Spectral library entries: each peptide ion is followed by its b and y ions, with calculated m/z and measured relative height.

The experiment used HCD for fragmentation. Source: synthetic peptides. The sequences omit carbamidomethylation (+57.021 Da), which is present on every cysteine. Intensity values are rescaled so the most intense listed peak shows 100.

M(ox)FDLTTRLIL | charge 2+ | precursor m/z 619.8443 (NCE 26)
132.102 : 25 = y1+ / 245.186 : 49 = y2+ / 295.111 : 87 = b2+ / 410.138 : 84 = b3+ / 441.213 : 70 = b7++ /
497.755 : 58 = b8++ / 523.222 : 18 = b4+ / 615.419 : 39 = y5+ / 716.466 : 100 = y6+ / 829.551 : 44 = y7+ /
944.578 : 82 = y8+ / 994.503 : 38 = b8+

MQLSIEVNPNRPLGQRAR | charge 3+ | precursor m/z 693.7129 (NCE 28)
175.119 : 6 = y1+ / 260.106 : 71 = b2+ / 373.190 : 18 = b3+ / 460.222 : 6 = b4+ / 582.839 : 12 = y10++ /
639.861 : 15 = y11++ / 689.395 : 24 = y12++ / 753.916 : 41 = y13++ / 801.417 : 3 = b7+ / 810.458 : 29 = y14++ /
853.974 : 85 = y15++ / 910.516 : 100 = y16++ / 974.545 : 9 = y17++

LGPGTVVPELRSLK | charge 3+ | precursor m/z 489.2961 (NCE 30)
147.113 : 9 = y1+ / 171.113 : 14 = b2+ / 308.711 : 21 = y5++ / 421.758 : 72 = y7++ / 471.293 : 24 = y8++ /
503.330 : 3 = y4+ / 520.827 : 12 = y9++ / 525.303 : 3 = b6+ / 571.351 : 17 = y10++ / 599.861 : 53 = y11++ /
616.414 : 10 = y5+ / 648.388 : 22 = y12++ / 676.898 : 38 = y13++ / 745.457 : 5 = y6+ / 842.509 : 100 = y7+ /
941.578 : 19 = y8+ / 1040.646 : 5 = y9+ / 1198.715 : 2 = y11+

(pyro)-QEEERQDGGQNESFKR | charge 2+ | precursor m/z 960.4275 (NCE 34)
175.119 : 63 = y1+ / 241.082 : 6 = b2+ / 303.214 : 6 = y2+ / 370.124 : 7 = b3+ / 450.282 : 4 = y3+ /
499.167 : 3 = b4+ / 537.314 : 22 = y4+ / 655.268 : 13 = b5+ / 711.348 : 25 = y12++ / 775.869 : 31 = y13++ /
780.400 : 5 = y6+ / 783.327 : 7 = b6+ / 840.390 : 12 = y14++ / 898.354 : 100 = b7+ / 955.375 : 3 = b8+ /
965.480 : 6 = y8+ / 1012.397 : 4 = b9+ / 1022.501 : 100 = y9+ / 1137.528 : 16 = y10+ / 1140.455 : 5 = b10+ /
1254.498 : 5 = b11+ / 1265.587 : 10 = y11+ / 1383.541 : 9 = b12+ / 1470.573 : 4 = b13+ / 1745.736 : 16 = b15+

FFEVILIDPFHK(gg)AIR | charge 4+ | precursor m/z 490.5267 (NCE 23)
175.119 : 1 = y1+ / 295.144 : 7 = b2+ / 328.191 : 7 = y7+++ / 359.240 : 1 = y3+ / 366.533 : 4 = y8+++ /
369.722 : 3 = y5++ / 404.228 : 7 = y9+++ / 424.187 : 17 = b3+ / 441.923 : 11 = y10+++ / 443.256 : 3 = y6++ /
479.617 : 1 = y11+++ / 491.783 : 84 = y7++ / 523.255 : 37 = b4+ / 549.296 : 84 = y8++ / 601.378 : 2 = y4+ /
605.838 : 100 = y9++ / 636.339 : 38 = b5+ / 662.380 : 60 = y10++ / 718.922 : 6 = y11++ / 738.437 : 2 = y5+ /
749.423 : 21 = b6+ / 768.456 : 1 = y12++ / 982.558 : 1 = y7+

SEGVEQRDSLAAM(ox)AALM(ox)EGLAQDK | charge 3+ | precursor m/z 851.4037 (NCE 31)
147.113 : 17 = y1+ / 217.082 : 33 = b2+ / 262.140 : 40 = y2+ / 274.103 : 36 = b3+ / 373.172 : 32 = b4+ /
390.198 : 25 = y3+ / 454.213 : 6 = y8++ / 461.235 : 71 = y4+ / 494.720 : 5 = b9++ / 510.755 : 12 = y9++ /
551.262 : 15 = b10++ / 574.320 : 16 = y5+ / 581.792 : 5 = y11++ / 586.781 : 42 = b11++ / 622.299 : 46 = b12++ /
631.341 : 78 = y6+ / 655.310 : 6 = y12++ / 695.817 : 56 = b13++ / 731.336 : 28 = b14++ / 760.384 : 61 = y7+ /
766.854 : 13 = b15++ / 786.374 : 13 = b7+ / 823.396 : 5 = b16++ / 901.401 : 13 = b8+ / 907.419 : 100 = y8+ /
988.433 : 27 = b9+ / 1020.503 : 98 = y9+ / 1090.520 : 19 = y20++ / 1091.540 : 76 = y10+ / 1101.517 : 49 = b10+ /
1162.577 : 51 = y11+ / 1168.565 : 6 = y22++ / 1172.554 : 85 = b11+ / 1243.591 : 63 = b12+ / 1309.613 : 7 = y12+ /
1380.650 : 5 = y13+ / 1390.627 : 5 = b13+ / 1461.664 : 6 = b14+ / 1532.701 : 16 = b15+

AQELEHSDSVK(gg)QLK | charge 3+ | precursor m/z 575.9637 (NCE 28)
147.113 : 4 = y1+ / 200.103 : 31 = b2+ / 260.197 : 4 = y2+ / 329.146 : 6 = b3+ / 388.255 : 4 = y3+ /
408.751 : 2 = y6++ / 509.780 : 1 = y8++ / 578.309 : 16 = y9++ / 630.393 : 9 = y4+ / 642.831 : 10 = y10++ /
699.373 : 22 = y11++ / 729.462 : 2 = y5+ / 763.894 : 100 = y12++ / 816.494 : 5 = y6+ / 827.923 : 5 = y13++ /
910.390 : 2 = b8+ / 931.521 : 4 = y7+ / 997.422 : 1 = b9+ / 1018.553 : 8 = y8+ / 1155.612 : 2 = y9+

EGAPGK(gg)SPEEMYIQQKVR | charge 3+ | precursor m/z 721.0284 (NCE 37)
175.119 : 36 = y1+ / 187.071 : 44 = b2+ / 258.108 : 9 = b3+ / 274.187 : 13 = y2+ / 329.703 : 3 = y5++ /
386.245 : 7 = y6++ / 402.282 : 24 = y3+ / 467.777 : 4 = y7++ / 530.341 : 42 = y4+ / 654.321 : 4 = b6+ /
658.399 : 100 = y5+ / 710.866 : 9 = y11++ / 754.382 : 6 = y12++ / 771.484 : 76 = y6+ / 934.547 : 60 = y7+ /
944.449 : 3 = b16++ / 1065.587 : 26 = y8+ / 1194.630 : 20 = y9+ / 1323.673 : 6 = y10+ / 1420.725 : 26 = y11+ /
1507.757 : 10 = y12+

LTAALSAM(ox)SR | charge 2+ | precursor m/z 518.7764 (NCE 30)
175.119 : 41 = y1+ / 215.139 : 47 = b2+ / 262.151 : 5 = y2+ / 286.176 : 13 = b3+ / 340.673 : 6 = y6++ /
357.213 : 27 = b4+ / 409.186 : 7 = y3+ / 411.711 : 5 = y8++ / 462.234 : 6 = y9++ / 470.297 : 5 = b5+ /
480.223 : 16 = y4+ / 567.255 : 80 = y5+ / 680.340 : 55 = y6+ / 751.377 : 40 = y7+ / 822.414 : 100 = y8+ /
923.461 : 17 = y9+

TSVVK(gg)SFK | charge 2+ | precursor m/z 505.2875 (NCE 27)
147.113 : 11 = y1+ / 189.087 : 42 = b2+ / 288.155 : 18 = b3+ / 294.181 : 7 = y2+ / 361.713 : 5 = y5++ /
381.213 : 19 = y3+ / 387.224 : 5 = b4+ / 411.248 : 22 = y6++ / 454.764 : 12 = y7++ / 623.351 : 59 = y4+ /
629.362 : 4 = b5+ / 722.420 : 100 = y5+ / 821.488 : 84 = y6+ / 863.462 : 2 = b7+ / 908.520 : 22 = y7+

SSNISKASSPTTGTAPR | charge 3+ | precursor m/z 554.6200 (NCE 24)
175.071 : 24 = b2+ / 175.119 : 4 = y1+ / 222.632 : 3 = y4++ / 272.172 : 9 = y2+ / 289.114 : 23 = b3+ /
301.666 : 16 = y6++ / 343.209 : 14 = y3+ / 400.717 : 100 = y8++ / 402.198 : 27 = b4+ / 431.717 : 3 = b9++ /
444.257 : 30 = y4+ / 480.243 : 5 = b10++ / 489.230 : 8 = b5+ / 501.278 : 99 = y5+ / 523.267 : 3 = y11++ /
530.767 : 19 = b11++ / 581.291 : 5 = b12++ / 587.315 : 10 = y12++ / 602.326 : 89 = y6+ / 609.802 : 6 = b13++ /
617.325 : 4 = b6+ / 630.831 : 97 = y13++ / 660.326 : 3 = b14++ / 687.373 : 30 = y14++ / 688.362 : 14 = b7+ /
703.373 : 34 = y7+ / 744.394 : 51 = y15++ / 775.394 : 17 = b8+ / 800.426 : 18 = y8+ / 862.427 : 56 = b9+ /
887.458 : 3 = y9+ / 1045.527 : 6 = y11+ / 1060.527 : 13 = b11+